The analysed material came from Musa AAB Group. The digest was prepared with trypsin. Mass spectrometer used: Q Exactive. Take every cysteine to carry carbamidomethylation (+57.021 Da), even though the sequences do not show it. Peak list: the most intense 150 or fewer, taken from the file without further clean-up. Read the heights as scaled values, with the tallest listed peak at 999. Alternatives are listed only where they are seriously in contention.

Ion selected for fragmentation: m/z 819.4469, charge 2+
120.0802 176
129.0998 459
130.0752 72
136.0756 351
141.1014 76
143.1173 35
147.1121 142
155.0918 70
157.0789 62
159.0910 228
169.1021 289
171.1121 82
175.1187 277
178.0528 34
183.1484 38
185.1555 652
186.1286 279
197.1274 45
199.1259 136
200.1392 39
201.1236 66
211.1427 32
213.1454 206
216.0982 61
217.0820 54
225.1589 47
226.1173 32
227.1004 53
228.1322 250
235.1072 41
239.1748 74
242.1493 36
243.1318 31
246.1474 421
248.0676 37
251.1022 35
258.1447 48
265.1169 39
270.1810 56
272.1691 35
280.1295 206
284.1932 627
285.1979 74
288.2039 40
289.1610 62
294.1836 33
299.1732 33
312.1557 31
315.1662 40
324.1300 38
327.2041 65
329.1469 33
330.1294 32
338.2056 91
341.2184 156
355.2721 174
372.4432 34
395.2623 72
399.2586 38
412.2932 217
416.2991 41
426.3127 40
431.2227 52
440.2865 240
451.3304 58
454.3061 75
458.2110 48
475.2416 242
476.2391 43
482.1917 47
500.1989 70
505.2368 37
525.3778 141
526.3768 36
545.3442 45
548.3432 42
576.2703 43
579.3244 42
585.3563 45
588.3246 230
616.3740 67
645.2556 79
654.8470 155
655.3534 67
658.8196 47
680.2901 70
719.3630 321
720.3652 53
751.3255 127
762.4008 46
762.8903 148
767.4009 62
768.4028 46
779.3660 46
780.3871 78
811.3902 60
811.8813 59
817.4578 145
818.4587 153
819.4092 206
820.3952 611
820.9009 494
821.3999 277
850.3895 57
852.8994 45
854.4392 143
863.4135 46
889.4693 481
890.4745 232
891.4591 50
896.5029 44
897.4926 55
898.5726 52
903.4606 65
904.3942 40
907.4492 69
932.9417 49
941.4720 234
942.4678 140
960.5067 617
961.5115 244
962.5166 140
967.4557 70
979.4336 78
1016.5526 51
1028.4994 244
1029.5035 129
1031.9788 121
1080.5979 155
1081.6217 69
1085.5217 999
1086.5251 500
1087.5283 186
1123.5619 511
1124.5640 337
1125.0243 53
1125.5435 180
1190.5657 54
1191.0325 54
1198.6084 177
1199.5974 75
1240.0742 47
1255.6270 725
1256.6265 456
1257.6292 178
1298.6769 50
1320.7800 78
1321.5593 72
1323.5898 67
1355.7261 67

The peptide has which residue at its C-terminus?
R, arginine.

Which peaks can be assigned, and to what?
136.0756 = imm. Y, 143.1173 = a2, 171.1121 = b2, 175.1187 = y1, 228.1322 = internal GLG, 242.1493 = internal VAA, 258.1447 = internal LGS, 270.1810 = internal GLV, 284.1932 = b3, 285.1979 = b3 M+1, 315.1662 = internal GLGS, 327.2041 = internal GLVG, 412.2932 = a5, 440.2865 = b5, 579.3244 = y5, 762.8903 = y16(2+), 767.4009 = y7, 768.4028 = y7 M+1, 854.4392 = y8, 941.4720 = y9, 942.4678 = y9 M+1, 1028.4994 = y10, 1029.5035 = y10 M+1, 1085.5217 = y11, 1086.5251 = y11 M+1, 1087.5283 = y11 M+2, 1198.6084 = y12, 1255.6270 = y13, 1256.6265 = y13 M+1, 1257.6292 = y13 M+2

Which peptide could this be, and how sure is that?
LGLVGLGSSSSTVAAYR - firm, 99%

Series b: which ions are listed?
b2, b3 and b5.

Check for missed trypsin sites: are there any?
No site was missed.

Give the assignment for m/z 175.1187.
The signal at m/z 175.1187 corresponds to y1, namely the last residue (R), charge 1+.